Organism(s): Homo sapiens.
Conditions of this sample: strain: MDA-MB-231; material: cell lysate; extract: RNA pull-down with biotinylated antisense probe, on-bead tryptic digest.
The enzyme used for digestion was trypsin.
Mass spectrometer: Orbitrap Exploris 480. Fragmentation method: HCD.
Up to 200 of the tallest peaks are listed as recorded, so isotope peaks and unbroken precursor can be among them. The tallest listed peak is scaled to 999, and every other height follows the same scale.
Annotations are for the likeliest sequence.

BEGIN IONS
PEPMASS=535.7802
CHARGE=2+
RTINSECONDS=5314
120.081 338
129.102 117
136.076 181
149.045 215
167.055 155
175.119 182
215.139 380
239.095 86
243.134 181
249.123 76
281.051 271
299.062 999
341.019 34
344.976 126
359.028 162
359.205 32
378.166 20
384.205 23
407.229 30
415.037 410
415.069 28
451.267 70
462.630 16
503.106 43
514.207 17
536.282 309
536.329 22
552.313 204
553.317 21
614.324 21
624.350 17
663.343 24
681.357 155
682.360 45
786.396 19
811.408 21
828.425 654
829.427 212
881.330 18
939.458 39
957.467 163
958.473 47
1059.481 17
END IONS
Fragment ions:
120.08 → immonium F
136.08 → immonium Y
175.12 → y1+
215.14 → a2+
243.13 → b2+
378.17 → internal-FET
451.27 → y3+
552.31 → y4+
553.32 → y4+ 13C
663.34 → y5-H2O+
681.36 → y5+
682.36 → y5+ 13C
828.43 → y6+
829.43 → y6+ 13C
939.46 → y7-H2O+
957.47 → y7+
958.47 → y7+ 13C
Putative peptide: LEFETYLR
Confidence: near certain, 99%
Modifications: none | Formula: C50H75N11O15 | Share of listed intensity explained: 47% | Backbone bonds with an ion: 6 of 7 | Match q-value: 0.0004 | Order not shown by the fragments: Y6-L7